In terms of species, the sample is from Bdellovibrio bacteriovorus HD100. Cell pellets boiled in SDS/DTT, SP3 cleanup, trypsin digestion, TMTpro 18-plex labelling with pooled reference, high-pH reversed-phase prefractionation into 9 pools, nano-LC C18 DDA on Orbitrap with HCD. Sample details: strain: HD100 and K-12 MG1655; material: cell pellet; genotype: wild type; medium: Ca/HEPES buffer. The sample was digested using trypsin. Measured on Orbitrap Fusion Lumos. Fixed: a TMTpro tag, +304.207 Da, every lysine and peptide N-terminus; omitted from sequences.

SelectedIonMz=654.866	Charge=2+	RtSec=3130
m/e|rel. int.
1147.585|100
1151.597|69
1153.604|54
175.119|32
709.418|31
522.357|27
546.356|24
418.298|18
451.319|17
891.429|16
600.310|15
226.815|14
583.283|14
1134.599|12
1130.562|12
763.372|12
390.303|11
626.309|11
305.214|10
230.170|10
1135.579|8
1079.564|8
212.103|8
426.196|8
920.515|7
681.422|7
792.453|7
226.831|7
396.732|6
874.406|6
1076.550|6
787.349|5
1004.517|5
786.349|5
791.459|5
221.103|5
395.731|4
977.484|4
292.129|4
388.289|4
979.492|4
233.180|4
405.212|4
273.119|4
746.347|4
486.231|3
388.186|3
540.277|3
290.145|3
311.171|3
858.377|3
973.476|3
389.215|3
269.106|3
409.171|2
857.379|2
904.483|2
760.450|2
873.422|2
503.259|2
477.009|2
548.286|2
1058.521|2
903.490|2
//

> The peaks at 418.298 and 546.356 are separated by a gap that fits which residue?
Observed difference: 128.058. Matching residue: glutamine (Q). Residue mass: 128.059.

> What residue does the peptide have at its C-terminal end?
R, arginine.

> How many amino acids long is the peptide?
A total of 8 residues.

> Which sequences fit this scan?
  IQYPNVDR, probability 0.99

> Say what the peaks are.
y1 +R 175.119, y2 +D 290.145, y3 +V 389.215, y4 +N 503.259, y5 +P 600.310, y6 +Y 763.372, y7 +Q 891.429, b1 +I 418.298, b2 +Q 546.356, b3 +Y 709.418, b5 +PN 920.515, y2-17 273.119, y4-17 486.231, y5-17 583.283, y6-17 746.347, y7-18 873.422, y7-17 874.406, b5-17 903.490, a1 390.303, a3 681.422, internal PNV 311.171, internal PNVD 426.196, tag ion 305.214

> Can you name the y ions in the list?
y1, y2, y3, y4, y5, y6 and y7.

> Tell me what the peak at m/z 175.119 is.
The ion y1 gives the peak at m/z 175.119; it corresponds to the last residue (R), charge 1+.

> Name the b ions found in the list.
b1, b2, b3 and b5.

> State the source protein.
ABC-type transporter (Bd2207, Q6ML16), residues 165 to 172.